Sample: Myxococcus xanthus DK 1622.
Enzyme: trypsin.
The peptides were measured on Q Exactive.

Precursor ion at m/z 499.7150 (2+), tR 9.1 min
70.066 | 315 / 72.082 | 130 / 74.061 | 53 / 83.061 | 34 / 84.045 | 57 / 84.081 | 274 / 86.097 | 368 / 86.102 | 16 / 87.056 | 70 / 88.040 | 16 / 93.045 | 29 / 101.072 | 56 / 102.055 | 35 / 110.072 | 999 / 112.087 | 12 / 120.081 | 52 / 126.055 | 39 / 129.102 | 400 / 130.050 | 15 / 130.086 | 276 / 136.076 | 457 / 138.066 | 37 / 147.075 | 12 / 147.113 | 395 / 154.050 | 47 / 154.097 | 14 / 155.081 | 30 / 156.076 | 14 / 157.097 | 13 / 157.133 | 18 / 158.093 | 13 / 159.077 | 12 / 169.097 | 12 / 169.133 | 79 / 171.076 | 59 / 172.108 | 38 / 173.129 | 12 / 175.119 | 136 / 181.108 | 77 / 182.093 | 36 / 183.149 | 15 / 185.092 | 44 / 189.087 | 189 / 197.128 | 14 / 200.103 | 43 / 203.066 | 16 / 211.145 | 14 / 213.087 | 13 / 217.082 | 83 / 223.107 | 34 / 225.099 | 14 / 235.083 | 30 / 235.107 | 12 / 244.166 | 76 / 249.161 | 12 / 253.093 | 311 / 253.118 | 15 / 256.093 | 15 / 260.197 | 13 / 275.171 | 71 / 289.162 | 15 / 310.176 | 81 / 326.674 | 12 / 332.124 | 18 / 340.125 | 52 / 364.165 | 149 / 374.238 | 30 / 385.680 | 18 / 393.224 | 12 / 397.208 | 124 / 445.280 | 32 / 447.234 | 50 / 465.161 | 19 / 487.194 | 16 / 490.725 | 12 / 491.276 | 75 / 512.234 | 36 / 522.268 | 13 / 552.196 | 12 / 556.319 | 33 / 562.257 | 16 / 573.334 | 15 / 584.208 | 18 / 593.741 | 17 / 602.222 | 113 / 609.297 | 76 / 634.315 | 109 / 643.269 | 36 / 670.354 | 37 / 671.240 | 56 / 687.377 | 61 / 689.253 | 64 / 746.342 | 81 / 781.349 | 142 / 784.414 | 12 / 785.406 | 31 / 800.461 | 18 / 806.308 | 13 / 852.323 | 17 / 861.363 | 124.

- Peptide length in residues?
  Number of residues: 8.

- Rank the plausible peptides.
  HDSFDSYK
How sure: 0.99

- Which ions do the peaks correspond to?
  imm. H: 110.072
imm. Y: 136.076
y1-H2O+: 129.102
y1+: 147.113
b2+: 253.093
y1-NH3+: 130.086
imm. K-NH3: 84.081
y3+: 397.208
y7+: 861.363
b5+: 602.222
y2+: 310.176
y6+: 746.342
b6+: 689.253
b6-H2O+: 671.240
b3+: 340.125
imm. F: 120.081
y4+: 512.234
b2-H2O+: 235.083
internal-DSFD: 465.161
b5-H2O+: 584.208
b7+: 852.323
internal-DS: 203.066
imm. D: 88.040
b4+: 487.194
a2+: 225.099
internal-SF: 235.107

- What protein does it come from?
  Tetratricopeptide repeat protein (MXAN_5319, Q1D1K3), residues 346 to 353.

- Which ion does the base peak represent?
  Assignment for m/z 110.072: imm. H, i.e. the immonium ion of histidine.